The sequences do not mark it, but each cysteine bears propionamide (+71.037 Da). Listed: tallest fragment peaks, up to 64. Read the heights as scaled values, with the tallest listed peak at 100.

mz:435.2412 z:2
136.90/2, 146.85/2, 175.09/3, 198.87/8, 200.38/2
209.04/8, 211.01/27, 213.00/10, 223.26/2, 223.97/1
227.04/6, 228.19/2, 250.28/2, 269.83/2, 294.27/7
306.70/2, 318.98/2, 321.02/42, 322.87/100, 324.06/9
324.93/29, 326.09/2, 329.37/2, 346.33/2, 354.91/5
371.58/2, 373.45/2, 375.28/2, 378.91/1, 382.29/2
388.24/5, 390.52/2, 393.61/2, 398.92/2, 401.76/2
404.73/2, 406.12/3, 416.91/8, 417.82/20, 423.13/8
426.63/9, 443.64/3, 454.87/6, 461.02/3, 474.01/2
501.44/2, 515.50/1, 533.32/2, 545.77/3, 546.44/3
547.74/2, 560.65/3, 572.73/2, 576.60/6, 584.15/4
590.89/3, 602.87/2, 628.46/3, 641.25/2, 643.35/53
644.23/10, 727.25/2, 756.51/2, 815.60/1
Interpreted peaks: 294.27 = y2, 426.63 = precursor-H2O²⁺, 643.35 = y5, 644.23 = y5+i, 756.51 = y6
Candidates:
1) ILAYDFK (prob. 0.98)
Calculated mass: 868.4695 Da
Precursor mass error: -1.8 ppm
Matched intensity: 17%
Backbone bonds with an ion: 3 of 6
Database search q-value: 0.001
Source protein: UTP--glucose-1-phosphate uridylyltransferase (galU, A0A4P9CAI6)
Location: 243-249
Protein's organism: Eubacterium maltosivorans
Measured neutral mass: 868.468 Da
Residues whose order the peaks leave open: A3-D5, F6-K7

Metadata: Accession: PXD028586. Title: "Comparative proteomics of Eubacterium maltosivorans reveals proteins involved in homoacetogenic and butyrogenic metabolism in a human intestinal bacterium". This one is from Eubacterium maltosivorans. Conditions of this sample: material: cells; time: late exponential phase. Cleaved with trypsin. How were the spectra acquired? On LTQ Orbitrap, using CID. Expect fragment mass errors of up to 0.5 m/z.